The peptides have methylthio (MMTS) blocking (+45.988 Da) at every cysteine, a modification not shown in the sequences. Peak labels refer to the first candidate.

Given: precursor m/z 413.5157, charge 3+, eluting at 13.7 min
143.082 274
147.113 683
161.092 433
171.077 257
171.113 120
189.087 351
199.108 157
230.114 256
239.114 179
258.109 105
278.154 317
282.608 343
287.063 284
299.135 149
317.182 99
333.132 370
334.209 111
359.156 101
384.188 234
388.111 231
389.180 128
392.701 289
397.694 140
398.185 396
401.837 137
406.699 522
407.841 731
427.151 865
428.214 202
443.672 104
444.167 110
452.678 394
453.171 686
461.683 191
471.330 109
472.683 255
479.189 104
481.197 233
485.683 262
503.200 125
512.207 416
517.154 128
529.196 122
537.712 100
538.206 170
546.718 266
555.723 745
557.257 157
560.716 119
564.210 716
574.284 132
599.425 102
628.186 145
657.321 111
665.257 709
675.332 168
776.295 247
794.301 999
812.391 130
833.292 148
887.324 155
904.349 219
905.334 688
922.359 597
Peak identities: y1 (147.113), y2 (278.154), y3 (427.151), y4 (564.210), y4(2+) (282.608), y5 (665.257), y5(2+) (333.132), y6 (794.301), y7 (922.359), y7(2+) (461.683), y8(2+) (512.207), y9(2+) (555.723), b3 (317.182), b5 (574.284), b6 (675.332), b7 (812.391), b7(2+) (406.699), b8(2+) (481.197), b9(2+) (546.718), y6-18 (776.295), y7-18 (904.349), y7-17 (905.334), y7-18(2+) (452.678), y7-17(2+) (453.171), y8-18(2+) (503.200), b2-17 (199.108), b4-17 (428.214), b5-17 (557.257), b6-18 (657.321), b7-18(2+) (397.694), b7-17(2+) (398.185), b8-17(2+) (472.683), b9-18(2+) (537.712), b9-17(2+) (538.206), prec-17(3+) (407.841), internal ST-28 (161.092), internal ST-18 (171.077), internal ST (189.087), internal TQ (230.114), internal TH (239.114), internal QE (258.109), internal HC (287.063), internal TQE (359.156), internal THC (388.111), internal ETHC (517.154)
Call: KSTQETHCMK
Posterior probability: 99%
Mods: only the fixed ones
Calculated mass: 1237.5253 Da
Explained intensity: 84%
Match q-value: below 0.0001
Taxon: Mus musculus
Measured neutral mass: 1237.525 Da

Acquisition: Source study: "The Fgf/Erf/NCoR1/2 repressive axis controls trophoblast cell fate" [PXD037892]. Biological source: Mus musculus. Conditions of this sample: strain: TSGFP trophoblast stem cell line; material: trophoblast stem cells; genotype: Tbl1x-3xFlag overexpression; treatment: PD0325901; dose: 3 µM; extract: anti-FLAG co-immunoprecipitation of nuclear extract, on-bead digest; method: Orbitrap Fusion Lumos. Digestion was done with trypsin. For these spectra the fragmentation method was HCD.